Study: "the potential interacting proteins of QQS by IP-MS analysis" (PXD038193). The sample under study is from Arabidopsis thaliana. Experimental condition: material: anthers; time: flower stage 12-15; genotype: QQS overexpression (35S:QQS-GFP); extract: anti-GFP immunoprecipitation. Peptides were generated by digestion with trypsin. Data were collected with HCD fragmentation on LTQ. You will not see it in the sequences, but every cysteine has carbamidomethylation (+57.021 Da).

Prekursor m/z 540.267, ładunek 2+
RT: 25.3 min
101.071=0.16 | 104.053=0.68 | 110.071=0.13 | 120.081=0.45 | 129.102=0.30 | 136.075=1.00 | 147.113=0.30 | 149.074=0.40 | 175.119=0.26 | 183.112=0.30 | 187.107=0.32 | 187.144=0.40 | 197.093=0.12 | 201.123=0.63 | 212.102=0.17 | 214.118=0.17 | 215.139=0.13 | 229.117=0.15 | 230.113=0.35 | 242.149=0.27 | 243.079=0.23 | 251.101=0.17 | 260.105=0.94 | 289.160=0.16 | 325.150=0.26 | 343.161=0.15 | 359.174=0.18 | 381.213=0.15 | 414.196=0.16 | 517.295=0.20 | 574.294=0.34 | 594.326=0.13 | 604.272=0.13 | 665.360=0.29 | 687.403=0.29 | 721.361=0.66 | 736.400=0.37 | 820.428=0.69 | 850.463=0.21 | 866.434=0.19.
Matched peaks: 175.12: y1, 289.16: y2, 574.29: y5, 721.36: y6, 820.43: y7, 260.11: b2, 359.17: b3, 243.08: b2-NH3, 325.15: VEN-H2O internal, 343.16: VEN internal, 101.07: imm(Q), 104.05: imm(M), 120.08: imm(F)
First choice: MQVFGVENR, 99%
Modified residues: none | Molecular formula: C46H74N14O14S | Monoisotopic mass: 1078.5230 Da | Bond coverage: 5 of 8 | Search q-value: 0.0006 | Neutral mass: 1078.519 Da | Order not shown by the fragments: M1-Q2, G5-E7